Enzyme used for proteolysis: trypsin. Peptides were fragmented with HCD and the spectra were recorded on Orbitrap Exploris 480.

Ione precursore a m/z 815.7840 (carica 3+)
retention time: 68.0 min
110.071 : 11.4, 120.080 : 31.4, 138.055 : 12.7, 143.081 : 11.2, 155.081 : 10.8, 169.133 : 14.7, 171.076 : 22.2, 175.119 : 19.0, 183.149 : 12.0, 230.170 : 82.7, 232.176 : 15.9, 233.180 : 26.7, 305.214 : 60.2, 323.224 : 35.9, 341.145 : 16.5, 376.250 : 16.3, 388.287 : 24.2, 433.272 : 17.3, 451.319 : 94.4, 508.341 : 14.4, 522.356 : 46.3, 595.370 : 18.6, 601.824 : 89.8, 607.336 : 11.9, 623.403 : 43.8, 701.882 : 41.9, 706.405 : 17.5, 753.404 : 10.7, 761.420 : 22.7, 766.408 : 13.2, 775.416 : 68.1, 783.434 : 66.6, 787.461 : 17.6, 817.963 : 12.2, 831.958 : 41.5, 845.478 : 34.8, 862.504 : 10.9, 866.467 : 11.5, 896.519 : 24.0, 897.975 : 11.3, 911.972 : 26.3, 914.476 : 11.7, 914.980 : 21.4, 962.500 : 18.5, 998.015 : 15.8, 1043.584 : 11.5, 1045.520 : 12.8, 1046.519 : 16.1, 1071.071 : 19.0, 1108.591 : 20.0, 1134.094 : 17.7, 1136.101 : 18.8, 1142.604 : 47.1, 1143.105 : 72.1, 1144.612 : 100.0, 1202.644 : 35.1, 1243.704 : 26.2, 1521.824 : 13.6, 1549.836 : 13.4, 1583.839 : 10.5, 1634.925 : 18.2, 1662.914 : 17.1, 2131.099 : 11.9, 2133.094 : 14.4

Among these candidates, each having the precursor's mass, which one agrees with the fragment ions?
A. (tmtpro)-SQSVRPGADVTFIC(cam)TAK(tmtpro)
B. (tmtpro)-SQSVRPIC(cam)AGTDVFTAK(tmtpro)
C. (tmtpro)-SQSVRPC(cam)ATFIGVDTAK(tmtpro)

(A)

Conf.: secure, 99%
Fragment annotation: 120.080 immonium F, 155.081 internal PG, 305.214 intact tag, 341.145 internal PGAD, 451.319 y1, 522.356 y2, 601.824 b9²⁺, 607.336 b3, 623.403 y3, 701.882 b11²⁺, 706.405 b4, 766.408 y4-NH3, 775.416 b12²⁺, 783.434 y4, 831.958 b13²⁺, 845.478 b5-NH3, 862.504 b5, 896.519 y5, 911.972 b14²⁺, 962.500 b15²⁺, 998.015 b16²⁺, 1043.584 y6, 1202.644 b9, 1243.704 y8, 1521.824 a12, 1549.836 b12, 1583.839 y12, 1634.925 a13, 1662.914 b13